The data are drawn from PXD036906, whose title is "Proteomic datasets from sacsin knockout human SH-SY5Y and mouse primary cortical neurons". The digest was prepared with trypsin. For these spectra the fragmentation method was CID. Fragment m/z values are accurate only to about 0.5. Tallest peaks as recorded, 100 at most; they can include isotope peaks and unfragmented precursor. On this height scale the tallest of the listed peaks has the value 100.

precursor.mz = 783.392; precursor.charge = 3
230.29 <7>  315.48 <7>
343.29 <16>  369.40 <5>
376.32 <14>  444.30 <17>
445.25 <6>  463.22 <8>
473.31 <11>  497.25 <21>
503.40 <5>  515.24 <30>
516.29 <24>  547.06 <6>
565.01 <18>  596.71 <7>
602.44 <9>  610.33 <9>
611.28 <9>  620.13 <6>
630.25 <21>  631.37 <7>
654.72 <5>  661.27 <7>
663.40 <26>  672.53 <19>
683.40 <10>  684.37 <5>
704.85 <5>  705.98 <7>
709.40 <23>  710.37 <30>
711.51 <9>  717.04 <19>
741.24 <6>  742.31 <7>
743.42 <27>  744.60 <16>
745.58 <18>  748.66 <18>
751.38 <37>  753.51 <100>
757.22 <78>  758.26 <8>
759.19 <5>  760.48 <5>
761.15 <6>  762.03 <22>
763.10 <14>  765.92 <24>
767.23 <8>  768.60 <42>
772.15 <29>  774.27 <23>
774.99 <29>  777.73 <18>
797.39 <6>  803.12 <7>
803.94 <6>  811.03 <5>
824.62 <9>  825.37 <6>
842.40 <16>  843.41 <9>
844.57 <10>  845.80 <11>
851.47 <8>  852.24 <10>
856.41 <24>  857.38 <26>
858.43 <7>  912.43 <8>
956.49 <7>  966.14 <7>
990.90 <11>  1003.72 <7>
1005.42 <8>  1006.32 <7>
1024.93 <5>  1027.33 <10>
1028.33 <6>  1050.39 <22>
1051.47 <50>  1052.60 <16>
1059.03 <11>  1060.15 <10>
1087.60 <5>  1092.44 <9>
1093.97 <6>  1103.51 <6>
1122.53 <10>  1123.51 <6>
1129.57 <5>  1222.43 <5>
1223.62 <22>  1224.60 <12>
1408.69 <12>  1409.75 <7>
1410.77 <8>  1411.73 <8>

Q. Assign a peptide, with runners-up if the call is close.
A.
  [TMT6plex]-APVWNDDTQSYVLNFHGR, probability 0.99

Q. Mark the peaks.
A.
m/z 497.25: b3
m/z 503.40: y8^2
m/z 547.06: y9^2
m/z 611.28: y10^2
m/z 630.25: y5
m/z 631.37: y5 M+1
m/z 661.27: y11^2
m/z 663.40: b10-H2O^2
m/z 672.53: b10^2
m/z 683.40: b4
m/z 684.37: b4 M+1
m/z 743.42: y6
m/z 744.60: y6 M+1
m/z 753.51: b11^2
m/z 777.73: precursor-H2O^3
m/z 797.39: b5
m/z 842.40: y7
m/z 843.41: y7 M+1
m/z 912.43: b6
m/z 990.90: b15^2
m/z 1005.42: y8
m/z 1027.33: b7
m/z 1028.33: b7 M+1
m/z 1059.03: b16^2
m/z 1087.60: b17^2
m/z 1092.44: y9